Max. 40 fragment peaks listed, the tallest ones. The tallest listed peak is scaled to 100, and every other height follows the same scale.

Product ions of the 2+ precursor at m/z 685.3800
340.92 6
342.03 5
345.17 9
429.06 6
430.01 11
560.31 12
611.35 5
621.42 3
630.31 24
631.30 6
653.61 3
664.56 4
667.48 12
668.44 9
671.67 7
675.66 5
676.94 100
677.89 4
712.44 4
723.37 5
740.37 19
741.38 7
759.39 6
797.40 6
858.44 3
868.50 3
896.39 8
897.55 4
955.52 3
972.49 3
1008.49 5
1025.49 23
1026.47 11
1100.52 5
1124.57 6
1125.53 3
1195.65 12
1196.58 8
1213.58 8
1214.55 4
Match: RIQNVEGVEVAR 99%
Formula: C57H100N20O19
Calculated mass: 1368.7474 Da
Error: -1.4 ppm
Cleavages seen: 11 of 11
Order not fixed by the main ion series: none
Peak identities: 345.17 y3, 630.31 y6, 759.39 y7, 858.44 y8, 430.01 y8^2, 972.49 y9, 1100.52 y10, 1213.58 y11, 611.35 b5, 740.37 b6, 797.40 b7, 896.39 b8, 1025.49 b9, 1124.57 b10, 1195.65 b11, 955.52 y9-17, 723.37 b6-17, 1008.49 b9-17, 712.44 a6, 868.50 a8, 631.30 y6 isotope, 897.55 b8 isotope, 1026.47 b9 isotope, 1125.53 b10 isotope, 1214.55 y11 isotope

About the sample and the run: Digestion of the proteins employed trypsin. The instrument in this experiment was LTQ Orbitrap Velos; ions were fragmented by CID. Fragment tolerance: 0.5 m/z.